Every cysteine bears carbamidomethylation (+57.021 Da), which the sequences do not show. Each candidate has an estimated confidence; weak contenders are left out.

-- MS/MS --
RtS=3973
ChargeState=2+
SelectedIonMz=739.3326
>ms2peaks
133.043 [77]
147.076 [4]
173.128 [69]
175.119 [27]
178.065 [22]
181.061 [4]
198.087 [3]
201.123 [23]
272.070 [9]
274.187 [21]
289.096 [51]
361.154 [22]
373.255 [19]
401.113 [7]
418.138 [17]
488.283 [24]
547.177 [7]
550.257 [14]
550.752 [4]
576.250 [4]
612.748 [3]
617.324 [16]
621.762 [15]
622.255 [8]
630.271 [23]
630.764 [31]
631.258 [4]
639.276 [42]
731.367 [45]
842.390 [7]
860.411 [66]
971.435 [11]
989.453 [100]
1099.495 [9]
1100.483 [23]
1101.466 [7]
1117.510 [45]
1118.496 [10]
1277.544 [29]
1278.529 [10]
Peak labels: immonium C(cam) at 133.043, a2 at 173.128, y1 at 175.119, b2 at 201.123, y2 at 274.187, internal CQ at 289.096, b3 at 361.154, y3 at 373.255, internal CQE at 418.138, y4 at 488.283, y9-H2O++ at 550.257, y9-NH3++ at 550.752, y5 at 617.324, y10-H2O++ at 630.271, y10-NH3++ at 630.764, y10++ at 639.276, y6 at 731.367, y7 at 860.411, y8-H2O at 971.435, y8 at 989.453, y9-H2O at 1099.495, y9-NH3 at 1100.483, y9 at 1117.510, y10 at 1277.544
Sequence: SLCQEENEDVVR - 99%
Modified residues: only the fixed ones | Calculated mass: 1476.6515 Da | Matched intensity: 87% | Protein: 28S rRNA (cytosine-C(5))-methyltransferase (NSUN5, Q96P11) | Residues: 360-371 | Taxon: Homo sapiens | Neutral mass: 1476.651 Da | Order not shown by the fragments: S1-L2

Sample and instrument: The sample was taken from Homo sapiens. Fragmentation was done with HCD.